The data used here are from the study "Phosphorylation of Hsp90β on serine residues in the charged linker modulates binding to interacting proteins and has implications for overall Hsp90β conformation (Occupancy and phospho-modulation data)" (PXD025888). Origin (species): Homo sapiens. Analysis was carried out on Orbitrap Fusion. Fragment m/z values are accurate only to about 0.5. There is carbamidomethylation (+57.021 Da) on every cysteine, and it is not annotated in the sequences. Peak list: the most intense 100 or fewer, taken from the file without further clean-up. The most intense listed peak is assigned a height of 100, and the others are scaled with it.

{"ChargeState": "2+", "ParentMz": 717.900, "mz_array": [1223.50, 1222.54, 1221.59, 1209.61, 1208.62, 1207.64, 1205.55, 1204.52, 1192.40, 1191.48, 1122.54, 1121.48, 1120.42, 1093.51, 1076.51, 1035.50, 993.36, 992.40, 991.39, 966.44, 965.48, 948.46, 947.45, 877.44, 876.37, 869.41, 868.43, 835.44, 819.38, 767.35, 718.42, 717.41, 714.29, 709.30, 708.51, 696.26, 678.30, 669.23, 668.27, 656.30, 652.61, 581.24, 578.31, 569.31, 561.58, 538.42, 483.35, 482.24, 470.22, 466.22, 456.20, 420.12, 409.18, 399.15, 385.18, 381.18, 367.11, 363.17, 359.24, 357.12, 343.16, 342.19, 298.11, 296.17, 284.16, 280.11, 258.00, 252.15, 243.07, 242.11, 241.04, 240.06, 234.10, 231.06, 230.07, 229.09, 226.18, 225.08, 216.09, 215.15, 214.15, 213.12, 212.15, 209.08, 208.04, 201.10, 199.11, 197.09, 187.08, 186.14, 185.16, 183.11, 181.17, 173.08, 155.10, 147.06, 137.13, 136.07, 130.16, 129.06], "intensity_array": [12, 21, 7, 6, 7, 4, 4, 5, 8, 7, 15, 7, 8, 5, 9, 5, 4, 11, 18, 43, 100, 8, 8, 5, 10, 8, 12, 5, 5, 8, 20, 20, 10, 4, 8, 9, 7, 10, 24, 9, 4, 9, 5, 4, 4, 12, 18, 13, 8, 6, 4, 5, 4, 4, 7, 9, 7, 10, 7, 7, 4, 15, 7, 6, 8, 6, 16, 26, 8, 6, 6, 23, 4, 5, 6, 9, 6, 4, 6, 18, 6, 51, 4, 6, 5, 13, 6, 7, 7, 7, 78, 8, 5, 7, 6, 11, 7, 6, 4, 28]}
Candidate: IVEQPTVSVTEPK(+8)
Est. probability: 99%
Mods: a heavy SILAC label on K13; Elemental formula: C57[13C]6H107N13[15N]2O22; Calculated monoisotopic mass: 1433.7857 Da; Species: Homo sapiens; Precursor neutral mass: 1433.785 Da; Order not shown by the fragments: I1-V2, T6-S8
Fragment annotation: 137.13 = y1-H2O+; 155.10 = y1+; 185.16 = a2+; 213.12 = b2+; 234.10 = y2-H2O+; 252.15 = y2+; 342.19 = b3+; 363.17 = y3-H2O+; 381.18 = y3+; 470.22 = b4+; 482.24 = y4+; 483.35 = y9++; 538.42 = y10-H2O++; 581.24 = y5+; 668.27 = b6+ or y6+; 767.35 = y7+ or b7+; 868.43 = y8+; 869.41 = y8+ iso1; 947.45 = y9-H2O+; 965.48 = y9+; 966.44 = y9+ iso1; 1076.51 = y10-NH3+; 1093.51 = y10+; 1204.52 = y11-H2O+; 1222.54 = y11+; 1223.50 = y11+ iso1